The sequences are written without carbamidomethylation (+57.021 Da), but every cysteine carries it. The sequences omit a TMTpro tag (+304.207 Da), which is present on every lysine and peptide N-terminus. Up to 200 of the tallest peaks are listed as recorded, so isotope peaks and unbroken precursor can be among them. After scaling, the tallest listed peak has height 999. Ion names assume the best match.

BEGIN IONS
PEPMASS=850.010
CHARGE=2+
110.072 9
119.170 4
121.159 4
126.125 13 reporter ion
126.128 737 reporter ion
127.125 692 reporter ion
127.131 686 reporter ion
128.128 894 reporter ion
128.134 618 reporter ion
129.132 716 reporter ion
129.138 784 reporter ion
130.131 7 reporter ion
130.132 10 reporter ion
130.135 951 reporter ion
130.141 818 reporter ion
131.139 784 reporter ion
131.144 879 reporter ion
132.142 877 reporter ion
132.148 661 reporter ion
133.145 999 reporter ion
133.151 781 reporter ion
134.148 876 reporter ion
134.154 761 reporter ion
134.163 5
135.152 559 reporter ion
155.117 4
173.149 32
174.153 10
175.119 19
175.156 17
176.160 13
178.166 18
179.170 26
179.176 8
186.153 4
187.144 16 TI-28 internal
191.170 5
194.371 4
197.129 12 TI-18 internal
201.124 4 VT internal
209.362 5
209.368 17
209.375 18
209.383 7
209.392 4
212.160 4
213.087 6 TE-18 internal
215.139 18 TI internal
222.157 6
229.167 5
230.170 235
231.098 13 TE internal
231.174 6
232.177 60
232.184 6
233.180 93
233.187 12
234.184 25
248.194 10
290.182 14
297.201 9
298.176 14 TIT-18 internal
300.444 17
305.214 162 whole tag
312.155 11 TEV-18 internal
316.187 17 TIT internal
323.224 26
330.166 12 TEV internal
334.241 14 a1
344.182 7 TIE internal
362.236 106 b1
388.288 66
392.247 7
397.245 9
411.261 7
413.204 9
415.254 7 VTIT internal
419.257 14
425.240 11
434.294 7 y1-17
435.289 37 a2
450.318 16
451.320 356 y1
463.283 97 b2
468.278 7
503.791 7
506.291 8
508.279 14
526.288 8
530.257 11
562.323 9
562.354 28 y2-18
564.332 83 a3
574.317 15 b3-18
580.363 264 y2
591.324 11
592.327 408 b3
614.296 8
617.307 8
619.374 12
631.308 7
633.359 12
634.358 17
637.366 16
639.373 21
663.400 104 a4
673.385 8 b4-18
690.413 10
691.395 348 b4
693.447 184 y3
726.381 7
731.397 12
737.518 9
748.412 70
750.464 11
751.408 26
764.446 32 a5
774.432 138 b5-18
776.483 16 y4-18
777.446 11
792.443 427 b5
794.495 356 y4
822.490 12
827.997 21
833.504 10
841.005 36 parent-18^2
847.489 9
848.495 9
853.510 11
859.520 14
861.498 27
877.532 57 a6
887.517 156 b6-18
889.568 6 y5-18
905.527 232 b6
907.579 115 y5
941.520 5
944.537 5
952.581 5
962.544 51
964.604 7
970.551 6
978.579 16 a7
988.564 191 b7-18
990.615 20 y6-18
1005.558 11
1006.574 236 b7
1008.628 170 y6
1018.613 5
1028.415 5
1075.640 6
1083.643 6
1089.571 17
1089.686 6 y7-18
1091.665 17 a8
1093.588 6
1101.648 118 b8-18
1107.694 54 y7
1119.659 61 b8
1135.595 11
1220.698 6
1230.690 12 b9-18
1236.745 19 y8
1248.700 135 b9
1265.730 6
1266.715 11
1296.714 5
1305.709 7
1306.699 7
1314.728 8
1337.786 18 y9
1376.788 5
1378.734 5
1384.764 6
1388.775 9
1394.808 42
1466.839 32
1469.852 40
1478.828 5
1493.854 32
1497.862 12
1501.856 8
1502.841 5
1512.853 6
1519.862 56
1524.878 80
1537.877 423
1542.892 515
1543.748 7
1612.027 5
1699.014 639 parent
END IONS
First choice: GTEVTITIEK, probability 99%
Modified residues: only the fixed ones; Calculated mass: 1698.0060 Da; Explained intensity: 87%; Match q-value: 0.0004; Species: Homo sapiens

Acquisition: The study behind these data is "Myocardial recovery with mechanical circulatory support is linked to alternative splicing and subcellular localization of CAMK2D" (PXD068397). Source organism: Homo sapiens. The protein sample was treated with trypsin for digestion. What were the spectra measured on? Q Exactive HF-X. Note that fragments of known charge are reported as if singly charged.